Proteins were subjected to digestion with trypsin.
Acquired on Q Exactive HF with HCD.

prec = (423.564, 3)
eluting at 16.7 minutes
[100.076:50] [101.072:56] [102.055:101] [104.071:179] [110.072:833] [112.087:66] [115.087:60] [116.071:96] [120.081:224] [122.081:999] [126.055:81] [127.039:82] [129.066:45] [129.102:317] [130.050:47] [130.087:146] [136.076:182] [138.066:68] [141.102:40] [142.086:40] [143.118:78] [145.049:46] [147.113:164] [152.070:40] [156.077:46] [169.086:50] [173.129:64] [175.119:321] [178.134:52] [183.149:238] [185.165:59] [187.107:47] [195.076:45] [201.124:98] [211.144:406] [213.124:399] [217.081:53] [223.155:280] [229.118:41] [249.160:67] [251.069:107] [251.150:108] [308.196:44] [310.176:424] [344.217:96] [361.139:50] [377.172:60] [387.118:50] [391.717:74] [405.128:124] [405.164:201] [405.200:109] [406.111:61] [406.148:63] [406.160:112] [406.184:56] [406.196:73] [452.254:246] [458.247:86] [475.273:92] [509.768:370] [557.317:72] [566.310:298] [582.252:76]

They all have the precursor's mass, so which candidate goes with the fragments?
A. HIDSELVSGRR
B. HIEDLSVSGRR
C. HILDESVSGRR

A
The counts of b and y ions that match are 8 for A, 5 for B and 5 for C.

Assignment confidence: 99%
Identified fragments:
immonium E 102.055
immonium H 110.072
immonium R-NH3 112.087
y1 175.119
a2 223.155
b2 251.150
y6(2+) 344.217
y8(2+) 452.254
y4-NH3 458.247
y4 475.273
y9(2+) 509.768
y5-NH3 557.317
y10(2+) 566.310
b5 582.252